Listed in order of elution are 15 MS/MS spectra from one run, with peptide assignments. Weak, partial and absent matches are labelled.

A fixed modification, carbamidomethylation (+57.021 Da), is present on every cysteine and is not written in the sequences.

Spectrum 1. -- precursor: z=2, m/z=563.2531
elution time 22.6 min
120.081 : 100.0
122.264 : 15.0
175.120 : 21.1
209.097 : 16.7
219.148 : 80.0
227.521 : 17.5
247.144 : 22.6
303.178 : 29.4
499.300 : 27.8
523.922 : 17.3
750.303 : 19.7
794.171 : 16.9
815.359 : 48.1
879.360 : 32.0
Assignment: FVEANM[Oxidation]DGAR - 90%
Matched peaks: 120.081 (imm(F)), 175.120 (y1), 219.148 (a2), 247.144 (b2), 303.178 (y3), 815.359 (y8-CH4SO), 879.360 (y8)

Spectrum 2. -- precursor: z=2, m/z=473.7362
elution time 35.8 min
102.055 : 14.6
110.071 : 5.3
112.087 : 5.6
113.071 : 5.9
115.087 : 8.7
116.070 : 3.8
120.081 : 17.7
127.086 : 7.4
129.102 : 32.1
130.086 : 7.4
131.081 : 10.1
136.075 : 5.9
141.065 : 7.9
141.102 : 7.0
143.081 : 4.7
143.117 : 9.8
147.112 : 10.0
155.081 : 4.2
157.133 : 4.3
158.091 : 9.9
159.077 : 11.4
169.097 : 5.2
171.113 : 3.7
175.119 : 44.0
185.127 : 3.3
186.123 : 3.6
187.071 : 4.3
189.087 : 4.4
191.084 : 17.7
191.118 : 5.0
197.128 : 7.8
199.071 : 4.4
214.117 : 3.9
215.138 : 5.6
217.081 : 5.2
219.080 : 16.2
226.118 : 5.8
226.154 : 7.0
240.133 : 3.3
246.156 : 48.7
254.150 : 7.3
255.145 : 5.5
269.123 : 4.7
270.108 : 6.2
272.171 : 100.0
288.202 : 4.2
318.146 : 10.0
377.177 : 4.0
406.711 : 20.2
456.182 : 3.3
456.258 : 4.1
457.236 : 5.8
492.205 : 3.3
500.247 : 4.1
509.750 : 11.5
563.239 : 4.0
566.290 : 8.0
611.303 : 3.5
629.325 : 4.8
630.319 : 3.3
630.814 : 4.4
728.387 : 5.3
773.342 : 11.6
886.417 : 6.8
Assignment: M[Oxidation]AVELDPR - 95%
Matched peaks: 102.055 (imm(E)), 112.087 (imm(R-NH3)), 155.081 (b2-CH4SO), 158.091 (y1-NH3), 175.119 (y1), 191.084 (a2), 219.080 (b2), 254.150 (b3-CH4SO), 255.145 (y2-NH3), 272.171 (y2), 318.146 (b3), 611.303 (b6-CH4SO), 629.325 (y5), 728.387 (y6)

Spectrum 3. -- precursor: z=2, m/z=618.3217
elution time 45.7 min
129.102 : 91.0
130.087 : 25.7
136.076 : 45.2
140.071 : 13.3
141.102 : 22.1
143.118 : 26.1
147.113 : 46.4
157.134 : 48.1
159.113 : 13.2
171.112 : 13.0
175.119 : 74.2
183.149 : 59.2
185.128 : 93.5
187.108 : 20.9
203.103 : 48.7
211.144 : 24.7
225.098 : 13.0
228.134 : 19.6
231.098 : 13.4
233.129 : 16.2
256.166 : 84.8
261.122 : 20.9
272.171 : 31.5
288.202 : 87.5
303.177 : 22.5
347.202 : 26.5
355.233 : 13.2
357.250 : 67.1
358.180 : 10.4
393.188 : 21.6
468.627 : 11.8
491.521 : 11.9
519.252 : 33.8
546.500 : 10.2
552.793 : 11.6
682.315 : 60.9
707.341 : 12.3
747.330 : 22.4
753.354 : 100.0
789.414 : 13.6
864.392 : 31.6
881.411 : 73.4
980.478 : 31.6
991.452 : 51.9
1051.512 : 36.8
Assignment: ALAVQAYGDATR - 99%
Matched peaks: 136.076 (imm(Y)), 143.118 (internal AV-CO), 157.134 (a2), 171.112 (internal AV), 175.119 (y1), 185.128 (b2), 228.134 (internal VQ), 256.166 (b3), 347.202 (y3), 355.233 (b4), 519.252 (y5), 682.315 (y6), 753.354 (y7), 864.392 (y8-NH3), 881.411 (y8), 980.478 (y9), 1051.512 (y10)

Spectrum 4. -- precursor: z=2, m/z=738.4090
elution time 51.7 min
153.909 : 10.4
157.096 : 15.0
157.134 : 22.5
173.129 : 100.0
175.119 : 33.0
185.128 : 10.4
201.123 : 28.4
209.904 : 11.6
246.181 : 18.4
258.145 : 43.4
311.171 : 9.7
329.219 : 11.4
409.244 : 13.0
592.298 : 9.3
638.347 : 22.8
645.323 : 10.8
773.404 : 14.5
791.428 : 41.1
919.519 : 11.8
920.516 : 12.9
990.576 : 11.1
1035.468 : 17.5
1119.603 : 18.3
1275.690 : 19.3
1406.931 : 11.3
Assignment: TVGVEAKPDGIYVK - 99%
Matched peaks: 157.096 (internal VG), 173.129 (a2), 201.123 (b2), 246.181 (y2), 258.145 (b3), 409.244 (y3), 638.347 (y12++), 645.323 (internal PDGIYV), 791.428 (y7), 919.519 (y8), 920.516 (y8 iso1), 1119.603 (y10), 1275.690 (y12)

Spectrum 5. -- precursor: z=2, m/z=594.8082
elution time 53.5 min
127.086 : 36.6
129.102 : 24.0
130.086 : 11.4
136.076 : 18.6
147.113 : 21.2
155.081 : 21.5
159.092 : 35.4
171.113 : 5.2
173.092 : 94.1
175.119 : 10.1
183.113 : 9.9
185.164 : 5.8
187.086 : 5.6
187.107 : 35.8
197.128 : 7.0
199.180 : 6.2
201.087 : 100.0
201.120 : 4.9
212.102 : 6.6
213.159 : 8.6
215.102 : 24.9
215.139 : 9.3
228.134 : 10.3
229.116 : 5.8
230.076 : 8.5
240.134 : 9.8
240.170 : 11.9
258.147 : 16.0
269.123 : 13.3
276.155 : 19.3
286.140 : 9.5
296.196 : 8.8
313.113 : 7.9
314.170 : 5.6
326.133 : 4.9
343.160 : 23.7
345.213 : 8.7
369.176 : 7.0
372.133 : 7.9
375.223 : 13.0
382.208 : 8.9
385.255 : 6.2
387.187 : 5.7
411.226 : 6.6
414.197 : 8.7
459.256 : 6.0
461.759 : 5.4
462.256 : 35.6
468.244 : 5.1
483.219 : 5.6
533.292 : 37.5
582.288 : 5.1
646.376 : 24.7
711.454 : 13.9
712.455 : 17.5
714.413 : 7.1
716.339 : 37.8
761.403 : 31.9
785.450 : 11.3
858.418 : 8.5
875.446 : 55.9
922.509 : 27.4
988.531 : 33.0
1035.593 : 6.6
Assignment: AELNDLASVEK - 99%
Matched peaks: 129.102 (y1-H2O), 130.086 (y1-NH3), 147.113 (y1), 173.092 (a2), 187.107 (internal SV), 201.087 (b2), 228.134 (internal LN), 229.116 (internal DL), 230.076 (internal ND), 258.147 (y2-H2O), 276.155 (y2), 314.170 (b3), 343.160 (internal LND), 375.223 (y3), 387.187 (internal DLAS), 414.197 (internal NDLA), 462.256 (y4), 533.292 (y5), 646.376 (y6), 761.403 (y7), 858.418 (y8-NH3), 875.446 (y8), 988.531 (y9)
Probably mixed in: DVAWPCNPTK/2 at m/z 594.28, with 215.102 (b2), 286.140 (b3), 345.213 (y3), 459.256 (y4), 716.339 (y6)

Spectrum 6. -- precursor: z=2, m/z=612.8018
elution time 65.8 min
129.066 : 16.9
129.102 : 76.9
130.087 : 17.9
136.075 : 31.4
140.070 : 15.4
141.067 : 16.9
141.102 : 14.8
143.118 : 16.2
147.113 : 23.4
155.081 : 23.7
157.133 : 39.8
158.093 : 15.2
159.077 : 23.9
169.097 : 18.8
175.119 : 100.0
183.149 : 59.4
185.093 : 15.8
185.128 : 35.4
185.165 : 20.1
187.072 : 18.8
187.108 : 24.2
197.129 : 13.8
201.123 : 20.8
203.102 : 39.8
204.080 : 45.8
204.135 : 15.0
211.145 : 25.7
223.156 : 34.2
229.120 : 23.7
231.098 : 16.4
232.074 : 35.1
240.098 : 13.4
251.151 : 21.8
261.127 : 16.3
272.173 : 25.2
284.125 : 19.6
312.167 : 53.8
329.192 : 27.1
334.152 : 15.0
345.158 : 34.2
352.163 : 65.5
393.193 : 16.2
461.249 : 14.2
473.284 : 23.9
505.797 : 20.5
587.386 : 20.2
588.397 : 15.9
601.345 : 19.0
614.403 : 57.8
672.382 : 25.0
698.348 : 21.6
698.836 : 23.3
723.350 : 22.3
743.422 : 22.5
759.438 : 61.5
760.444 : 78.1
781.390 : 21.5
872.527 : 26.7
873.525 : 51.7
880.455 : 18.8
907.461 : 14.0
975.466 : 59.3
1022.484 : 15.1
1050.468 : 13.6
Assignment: CALVSMDSTLK - 90%
Matched peaks: 129.102 (y1-H2O), 130.087 (y1-NH3), 147.113 (y1), 204.080 (a2), 232.074 (b2), 345.158 (b3), 781.390 (y7), 880.455 (y8)

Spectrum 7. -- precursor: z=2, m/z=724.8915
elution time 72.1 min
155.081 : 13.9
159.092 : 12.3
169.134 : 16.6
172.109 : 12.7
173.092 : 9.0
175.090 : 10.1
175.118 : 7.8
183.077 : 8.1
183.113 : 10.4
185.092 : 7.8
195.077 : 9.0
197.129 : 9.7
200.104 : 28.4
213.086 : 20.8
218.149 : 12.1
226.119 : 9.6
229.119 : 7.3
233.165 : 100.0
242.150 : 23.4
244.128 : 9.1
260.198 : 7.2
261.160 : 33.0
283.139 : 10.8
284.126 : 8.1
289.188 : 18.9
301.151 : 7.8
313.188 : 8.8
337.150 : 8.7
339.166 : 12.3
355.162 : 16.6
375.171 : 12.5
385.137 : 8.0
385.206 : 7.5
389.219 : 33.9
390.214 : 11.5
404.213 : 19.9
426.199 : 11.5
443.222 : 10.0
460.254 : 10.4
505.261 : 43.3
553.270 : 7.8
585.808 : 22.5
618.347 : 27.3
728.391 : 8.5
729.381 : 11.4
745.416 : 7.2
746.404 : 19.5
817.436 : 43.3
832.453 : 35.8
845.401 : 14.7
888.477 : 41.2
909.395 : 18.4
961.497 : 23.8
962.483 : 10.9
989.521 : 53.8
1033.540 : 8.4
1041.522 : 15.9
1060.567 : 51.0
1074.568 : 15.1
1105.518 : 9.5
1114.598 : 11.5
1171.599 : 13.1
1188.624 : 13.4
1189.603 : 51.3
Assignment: FLQATAAQITDAAK - 99%
Matched peaks: 155.081 (internal AT-H2O), 172.109 (internal QA-CO), 173.092 (internal AT), 200.104 (internal QA), 218.149 (y2), 226.119 (internal ATA-H2O), 233.165 (a2), 242.150 (internal LQ), 244.128 (internal ATA), 261.160 (b2), 283.139 (internal QAT-H2O), 289.188 (y3), 301.151 (internal QAT), 313.188 (internal LQA), 389.219 (b3), 404.213 (y4), 443.222 (b4-NH3), 460.254 (b4), 505.261 (y5), 585.808 (y12-H2O++), 618.347 (y6), 728.391 (y7-H2O), 729.381 (y7-NH3), 746.404 (y7), 817.436 (y8), 888.477 (y9), 989.521 (y10), 1060.567 (y11), 1171.599 (y12-NH3), 1188.624 (y12)

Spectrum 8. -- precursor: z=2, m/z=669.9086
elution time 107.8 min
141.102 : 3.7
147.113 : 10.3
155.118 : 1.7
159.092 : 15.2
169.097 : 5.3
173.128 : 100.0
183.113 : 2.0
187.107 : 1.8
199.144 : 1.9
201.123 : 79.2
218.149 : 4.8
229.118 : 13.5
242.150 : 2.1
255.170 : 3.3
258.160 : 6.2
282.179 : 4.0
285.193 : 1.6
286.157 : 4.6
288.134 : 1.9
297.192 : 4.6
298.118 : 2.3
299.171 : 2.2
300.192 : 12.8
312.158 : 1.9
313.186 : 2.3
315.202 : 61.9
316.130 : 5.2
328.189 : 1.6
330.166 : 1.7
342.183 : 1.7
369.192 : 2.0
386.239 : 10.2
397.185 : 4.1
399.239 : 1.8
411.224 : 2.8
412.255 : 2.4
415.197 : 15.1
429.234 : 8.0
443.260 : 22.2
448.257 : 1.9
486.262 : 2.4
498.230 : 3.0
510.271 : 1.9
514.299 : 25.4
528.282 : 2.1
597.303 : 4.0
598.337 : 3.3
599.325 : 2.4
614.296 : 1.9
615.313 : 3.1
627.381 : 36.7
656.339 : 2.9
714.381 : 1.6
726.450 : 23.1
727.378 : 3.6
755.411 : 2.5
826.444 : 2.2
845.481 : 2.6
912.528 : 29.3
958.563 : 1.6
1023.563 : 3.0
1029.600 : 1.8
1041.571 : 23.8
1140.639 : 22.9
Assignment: VPLALGLTSLQAR - 90%
Matched peaks: 845.481 (y8), 958.563 (y9), 1029.600 (y10)
Probably mixed in: TVVEWVLAGAPAK/2 at m/z 670.88, with 147.113 (y1), 201.123 (b2), 218.149 (y2), 300.192 (b3), 315.202 (y3), 386.239 (y4), 429.234 (b4), 443.260 (y5), 514.299 (y6), 615.313 (b5), 627.381 (y7), 714.381 (b6), 726.450 (y8), 912.528 (y9), 1041.571 (y10), 1140.639 (y11)

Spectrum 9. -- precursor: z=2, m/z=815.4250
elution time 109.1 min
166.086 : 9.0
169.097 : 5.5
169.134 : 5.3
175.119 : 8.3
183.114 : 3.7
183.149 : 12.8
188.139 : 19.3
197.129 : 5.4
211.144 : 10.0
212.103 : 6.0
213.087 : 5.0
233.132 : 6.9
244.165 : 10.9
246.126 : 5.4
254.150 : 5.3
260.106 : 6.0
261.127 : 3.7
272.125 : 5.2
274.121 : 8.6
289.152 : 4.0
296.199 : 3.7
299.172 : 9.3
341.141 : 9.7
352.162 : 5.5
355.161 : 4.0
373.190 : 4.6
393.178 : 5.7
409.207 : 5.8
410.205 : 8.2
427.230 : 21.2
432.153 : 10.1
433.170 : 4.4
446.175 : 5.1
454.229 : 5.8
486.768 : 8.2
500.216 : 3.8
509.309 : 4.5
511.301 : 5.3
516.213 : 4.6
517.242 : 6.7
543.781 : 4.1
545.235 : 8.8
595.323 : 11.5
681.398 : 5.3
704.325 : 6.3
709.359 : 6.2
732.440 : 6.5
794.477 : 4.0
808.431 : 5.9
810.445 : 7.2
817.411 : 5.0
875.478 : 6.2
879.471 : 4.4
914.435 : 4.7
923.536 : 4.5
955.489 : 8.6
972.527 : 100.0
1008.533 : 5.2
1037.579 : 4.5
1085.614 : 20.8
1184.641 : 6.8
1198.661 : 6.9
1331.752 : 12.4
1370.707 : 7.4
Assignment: GDVCIIPPNSFALAR - 90%
Matched peaks: 175.119 (y1), 272.125 (b3), 373.190 (internal VCI), 432.153 (b4), 486.768 (y9++), 517.242 (a5), 545.235 (b5), 875.478 (y8), 955.489 (y9-NH3), 972.527 (y9), 1085.614 (y10)

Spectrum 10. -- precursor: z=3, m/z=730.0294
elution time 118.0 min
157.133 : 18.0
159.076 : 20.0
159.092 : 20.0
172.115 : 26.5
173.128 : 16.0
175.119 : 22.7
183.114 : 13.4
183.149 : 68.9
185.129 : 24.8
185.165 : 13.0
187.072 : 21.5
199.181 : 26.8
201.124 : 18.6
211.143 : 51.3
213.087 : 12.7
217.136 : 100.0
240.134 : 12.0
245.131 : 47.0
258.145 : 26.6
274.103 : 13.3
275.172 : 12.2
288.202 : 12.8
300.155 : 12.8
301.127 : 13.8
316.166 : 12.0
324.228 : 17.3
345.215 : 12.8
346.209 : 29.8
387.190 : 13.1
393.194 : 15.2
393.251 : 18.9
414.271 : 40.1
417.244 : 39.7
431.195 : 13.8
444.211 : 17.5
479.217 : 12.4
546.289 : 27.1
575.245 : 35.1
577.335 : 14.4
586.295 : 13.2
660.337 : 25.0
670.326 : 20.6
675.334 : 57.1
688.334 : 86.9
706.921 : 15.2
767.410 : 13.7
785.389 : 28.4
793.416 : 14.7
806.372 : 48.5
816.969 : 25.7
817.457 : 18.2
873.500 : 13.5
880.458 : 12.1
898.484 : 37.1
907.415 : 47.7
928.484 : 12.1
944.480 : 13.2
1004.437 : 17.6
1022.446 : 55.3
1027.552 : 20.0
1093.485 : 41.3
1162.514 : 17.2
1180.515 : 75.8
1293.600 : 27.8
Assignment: FPDAETMQQIVDVHYPGIK - 90%
Matched peaks: 217.136 (a2), 245.131 (b2), 414.271 (y4), 431.195 (b4), 577.335 (y5), 806.372 (b14++), 928.484 (y8), 1027.552 (y9)
Probably mixed in: MLADSGLPIISADTMEEAAQK/3 at m/z 731.03, with 275.172 (y2), 346.209 (y3), 417.244 (y4), 546.289 (y5), 575.245 (b6), 675.334 (y6), 688.334 (b7), 785.389 (b8), 907.415 (y8), 1022.446 (y9), 1093.485 (y10), 1180.515 (y11), 1293.600 (y12)

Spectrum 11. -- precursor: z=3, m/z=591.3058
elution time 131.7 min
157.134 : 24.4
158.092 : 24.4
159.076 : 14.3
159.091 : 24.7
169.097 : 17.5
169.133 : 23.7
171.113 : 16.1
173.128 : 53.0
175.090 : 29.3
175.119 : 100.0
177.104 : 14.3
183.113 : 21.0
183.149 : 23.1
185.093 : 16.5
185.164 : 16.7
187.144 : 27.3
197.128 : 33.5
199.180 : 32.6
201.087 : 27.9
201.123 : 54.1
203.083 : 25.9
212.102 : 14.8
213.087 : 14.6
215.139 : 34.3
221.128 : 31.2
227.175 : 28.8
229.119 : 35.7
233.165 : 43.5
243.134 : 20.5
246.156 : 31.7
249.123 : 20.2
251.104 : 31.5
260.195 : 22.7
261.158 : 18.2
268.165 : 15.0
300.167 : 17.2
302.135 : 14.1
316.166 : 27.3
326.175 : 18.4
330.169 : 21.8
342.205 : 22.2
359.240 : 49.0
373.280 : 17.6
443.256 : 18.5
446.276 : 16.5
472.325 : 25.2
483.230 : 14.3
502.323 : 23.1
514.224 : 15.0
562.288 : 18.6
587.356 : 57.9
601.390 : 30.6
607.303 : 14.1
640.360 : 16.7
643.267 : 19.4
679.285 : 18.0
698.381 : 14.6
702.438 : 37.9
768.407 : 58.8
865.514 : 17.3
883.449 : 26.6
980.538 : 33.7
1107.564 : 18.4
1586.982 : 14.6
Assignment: FTTEAEIDYTVELLK - 99%
Matched peaks: 187.144 (y3++), 221.128 (a2), 249.123 (b2), 260.195 (y2), 373.280 (y3), 502.323 (y4), 601.390 (y5), 679.285 (b6), 702.438 (y6), 980.538 (y8)

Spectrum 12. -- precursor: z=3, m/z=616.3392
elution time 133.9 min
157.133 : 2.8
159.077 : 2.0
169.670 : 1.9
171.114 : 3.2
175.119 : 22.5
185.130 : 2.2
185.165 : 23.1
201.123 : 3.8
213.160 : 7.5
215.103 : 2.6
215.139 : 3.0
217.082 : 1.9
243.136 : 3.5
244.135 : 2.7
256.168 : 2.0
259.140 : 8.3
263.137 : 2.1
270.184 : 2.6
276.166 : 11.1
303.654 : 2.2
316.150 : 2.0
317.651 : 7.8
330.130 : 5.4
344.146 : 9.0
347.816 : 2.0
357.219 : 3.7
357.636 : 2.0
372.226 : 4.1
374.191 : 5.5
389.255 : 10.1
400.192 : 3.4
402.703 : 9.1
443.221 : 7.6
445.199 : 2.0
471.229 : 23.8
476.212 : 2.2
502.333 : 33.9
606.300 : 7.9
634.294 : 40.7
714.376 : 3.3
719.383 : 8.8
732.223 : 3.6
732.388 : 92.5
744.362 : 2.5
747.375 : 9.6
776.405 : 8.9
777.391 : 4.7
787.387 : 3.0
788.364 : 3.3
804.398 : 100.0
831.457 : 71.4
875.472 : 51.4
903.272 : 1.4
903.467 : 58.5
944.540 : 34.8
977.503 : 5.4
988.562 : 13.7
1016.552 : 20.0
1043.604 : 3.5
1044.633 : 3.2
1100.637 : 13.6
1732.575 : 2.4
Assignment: RDQAYLGVLVDDLITR - 99%
Matched peaks: 171.114 (internal LG), 175.119 (y1), 185.165 (internal VL-CO), 213.160 (internal VL), 215.103 (internal VD), 215.139 (internal IT), 259.140 (y2-NH3), 276.166 (y2), 317.651 (b5++), 330.130 (internal VDD), 344.146 (internal DDL), 372.226 (y3-NH3), 374.191 (b6++), 389.255 (y3), 400.192 (b3), 402.703 (b7++), 471.229 (b4), 502.333 (y4), 606.300 (a5), 634.294 (b5), 714.376 (y6-H2O), 719.383 (a6), 732.388 (y6), 747.375 (b6), 776.405 (a7), 804.398 (b7), 831.457 (y7), 875.472 (a8), 903.467 (b8), 944.540 (y8), 988.562 (a9), 1016.552 (b9), 1043.604 (y9), 1100.637 (y10)

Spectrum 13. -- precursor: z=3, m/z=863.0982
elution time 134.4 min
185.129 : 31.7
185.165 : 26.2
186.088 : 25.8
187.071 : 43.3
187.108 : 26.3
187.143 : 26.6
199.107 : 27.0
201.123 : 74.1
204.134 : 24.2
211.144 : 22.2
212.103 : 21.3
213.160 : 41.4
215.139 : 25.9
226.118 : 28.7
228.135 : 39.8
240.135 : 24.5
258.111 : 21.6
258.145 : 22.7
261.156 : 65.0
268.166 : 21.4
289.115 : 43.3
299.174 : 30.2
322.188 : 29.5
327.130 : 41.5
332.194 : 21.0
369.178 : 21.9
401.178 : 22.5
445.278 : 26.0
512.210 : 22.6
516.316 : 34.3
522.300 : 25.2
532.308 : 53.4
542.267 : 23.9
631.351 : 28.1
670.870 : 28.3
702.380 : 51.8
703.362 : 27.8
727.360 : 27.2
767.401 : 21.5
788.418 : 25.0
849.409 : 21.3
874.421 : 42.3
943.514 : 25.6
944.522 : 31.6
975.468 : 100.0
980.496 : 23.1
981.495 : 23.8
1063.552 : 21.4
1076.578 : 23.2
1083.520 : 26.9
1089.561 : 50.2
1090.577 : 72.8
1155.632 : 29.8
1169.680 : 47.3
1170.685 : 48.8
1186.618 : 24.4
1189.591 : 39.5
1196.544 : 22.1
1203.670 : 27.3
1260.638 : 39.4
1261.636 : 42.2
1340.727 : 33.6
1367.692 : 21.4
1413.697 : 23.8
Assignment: EGVTVQQENQTLATITFQNYFR - 90%
Matched peaks: 187.071 (b2), 258.145 (a3), 322.188 (y2), 369.178 (b4-H2O), 727.360 (y5), 874.421 (y6), 975.468 (y7), 1189.591 (y9), 1260.638 (y10), 1261.636 (y10 iso1)

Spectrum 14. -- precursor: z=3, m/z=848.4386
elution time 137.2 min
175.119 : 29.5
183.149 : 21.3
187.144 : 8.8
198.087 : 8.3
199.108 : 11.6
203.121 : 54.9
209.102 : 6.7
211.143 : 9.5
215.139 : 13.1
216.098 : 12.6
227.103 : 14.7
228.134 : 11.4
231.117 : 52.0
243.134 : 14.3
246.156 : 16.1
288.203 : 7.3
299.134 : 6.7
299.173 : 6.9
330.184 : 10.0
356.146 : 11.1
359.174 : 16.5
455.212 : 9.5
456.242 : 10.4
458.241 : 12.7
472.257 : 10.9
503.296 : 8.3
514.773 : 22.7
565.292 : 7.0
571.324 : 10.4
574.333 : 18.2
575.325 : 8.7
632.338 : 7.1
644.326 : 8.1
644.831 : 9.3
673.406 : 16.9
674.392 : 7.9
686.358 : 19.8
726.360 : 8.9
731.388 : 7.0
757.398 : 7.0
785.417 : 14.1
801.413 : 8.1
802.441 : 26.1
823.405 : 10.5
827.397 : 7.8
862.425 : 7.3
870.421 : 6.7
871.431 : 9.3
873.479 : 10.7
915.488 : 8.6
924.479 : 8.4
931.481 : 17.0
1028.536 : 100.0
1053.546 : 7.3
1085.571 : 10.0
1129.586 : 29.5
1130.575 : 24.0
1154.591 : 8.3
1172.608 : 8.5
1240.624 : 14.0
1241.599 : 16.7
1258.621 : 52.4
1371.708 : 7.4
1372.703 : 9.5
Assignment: VMVGAIDVATNTIETPEEVANTLR - 99%
Matched peaks: 175.119 (y1), 187.144 (internal TI-CO), 198.087 (internal TN-H2O), 199.108 (internal TP), 203.121 (a2), 215.139 (internal TI), 216.098 (internal TN), 227.103 (internal PE), 228.134 (internal VGA), 231.117 (b2), 243.134 (internal IE), 288.203 (y2), 330.184 (b3), 356.146 (internal PEE), 359.174 (internal MVGA), 455.212 (internal PEEV), 458.241 (b5), 503.296 (y4), 514.773 (y9++), 565.292 (y10++), 571.324 (b6), 574.333 (y5), 673.406 (y6), 686.358 (b7), 785.417 (b8), 802.441 (y7), 871.431 (y16-NH3++), 931.481 (y8), 1028.536 (y9), 1053.546 (b11-H2O), 1129.586 (y10), 1154.591 (b12-H2O), 1172.608 (b12), 1240.624 (y11-H2O), 1241.599 (y11-NH3), 1258.621 (y11), 1371.708 (y12), 1372.703 (y12 iso1)

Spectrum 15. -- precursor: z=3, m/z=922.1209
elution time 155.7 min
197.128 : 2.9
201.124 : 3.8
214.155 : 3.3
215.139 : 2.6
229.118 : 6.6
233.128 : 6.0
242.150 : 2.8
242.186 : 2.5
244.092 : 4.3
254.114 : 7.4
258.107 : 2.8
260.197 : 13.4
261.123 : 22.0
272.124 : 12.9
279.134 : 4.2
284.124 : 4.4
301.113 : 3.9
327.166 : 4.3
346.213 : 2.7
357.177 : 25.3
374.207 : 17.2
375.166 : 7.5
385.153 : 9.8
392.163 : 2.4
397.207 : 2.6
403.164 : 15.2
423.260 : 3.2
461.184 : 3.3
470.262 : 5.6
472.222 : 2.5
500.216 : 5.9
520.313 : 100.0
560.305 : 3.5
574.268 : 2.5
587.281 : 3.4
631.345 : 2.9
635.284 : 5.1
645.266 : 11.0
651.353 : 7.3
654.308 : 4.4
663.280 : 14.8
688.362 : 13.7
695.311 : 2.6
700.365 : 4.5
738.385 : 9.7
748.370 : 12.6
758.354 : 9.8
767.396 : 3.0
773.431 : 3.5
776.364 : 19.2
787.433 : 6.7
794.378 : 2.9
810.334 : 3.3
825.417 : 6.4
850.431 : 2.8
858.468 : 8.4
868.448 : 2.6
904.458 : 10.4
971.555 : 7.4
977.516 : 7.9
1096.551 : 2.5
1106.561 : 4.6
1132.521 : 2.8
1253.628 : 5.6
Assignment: IAIFYANDGFGQDVFEGFNTALQAR - 60%
Matched peaks: 773.431 (y7), 977.516 (y9), 1106.561 (y10), 1253.628 (y11)
Probably mixed in: VEQIPADIGAEITLDQVLAVGAGDQIK/3 at m/z 921.83, with 229.118 (b2), 260.197 (y2), 357.177 (b3), 470.262 (b4), 560.305 (y5), 631.345 (y6), 688.362 (y7), 787.433 (y8), 858.468 (y9), 971.555 (y10)

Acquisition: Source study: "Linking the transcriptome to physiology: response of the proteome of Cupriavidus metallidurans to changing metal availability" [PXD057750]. Taxonomy: Cupriavidus metallidurans CH34. Recorded for this sample: medium: Tris-buffered mineral salt medium with sodium gluconate. Peptides were produced with trypsin as the protease. Spectra from Orbitrap Exploris 480, fragmentation method HCD.